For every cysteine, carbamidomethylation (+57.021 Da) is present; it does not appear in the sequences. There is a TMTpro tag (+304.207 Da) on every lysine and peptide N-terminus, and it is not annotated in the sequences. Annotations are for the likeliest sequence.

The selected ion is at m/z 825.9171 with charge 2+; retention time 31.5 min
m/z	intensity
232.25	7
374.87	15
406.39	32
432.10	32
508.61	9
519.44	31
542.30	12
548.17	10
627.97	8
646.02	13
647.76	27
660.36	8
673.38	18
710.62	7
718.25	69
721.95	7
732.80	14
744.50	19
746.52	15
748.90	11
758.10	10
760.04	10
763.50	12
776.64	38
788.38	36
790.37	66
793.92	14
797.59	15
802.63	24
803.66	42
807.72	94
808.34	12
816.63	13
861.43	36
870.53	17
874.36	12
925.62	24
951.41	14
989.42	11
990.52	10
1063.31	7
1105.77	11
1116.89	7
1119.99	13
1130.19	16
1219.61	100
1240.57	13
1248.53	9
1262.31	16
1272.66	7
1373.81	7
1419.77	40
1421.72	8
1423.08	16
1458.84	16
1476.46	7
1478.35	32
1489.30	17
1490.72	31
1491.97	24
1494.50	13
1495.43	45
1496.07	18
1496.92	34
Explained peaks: 232.25 y2 +GR; 432.10 y4 +AE; 790.37 y7 +NT(fo)D; 406.39 b1 +T; 519.44 b2 +I; 746.52 b4 +QV; 861.43 b5 +D; 1219.61 b8 +NT(fo)D; 1419.77 b10 +AE; 1272.66 b9-H2O; 1458.84 b11-H2O
Sequence: TIQVDNT(fo)DAEGR, 0.85
Chemical formula: C61[13C]7H112N18[15N]2O27
Mass error: +0.9 ppm
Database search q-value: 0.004
Source protein: Cytosol aminopeptidase (Lap3, Q9CPY7)
Location: 357-368
Protein's organism: Mus musculus
Precursor neutral mass: 1649.820 Da

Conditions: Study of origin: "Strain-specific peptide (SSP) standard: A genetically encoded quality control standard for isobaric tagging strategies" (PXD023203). Sample: Mus musculus. Sample conditions: material: liver; mixed channels: liver from 8 mouse strains (129S1/SvImJ, A/J, C57BL/6J, CAST/EiJ, NOD/ShiLtJ, NZO/HlLtJ, PWK/PhJ, WSB/EiJ). Cleavage enzyme: trypsin. Tandem mass spectra were obtained on Orbitrap Eclipse by means of CID fragmentation. Low-resolution MS/MS; allow 0.5 m/z on fragment masses.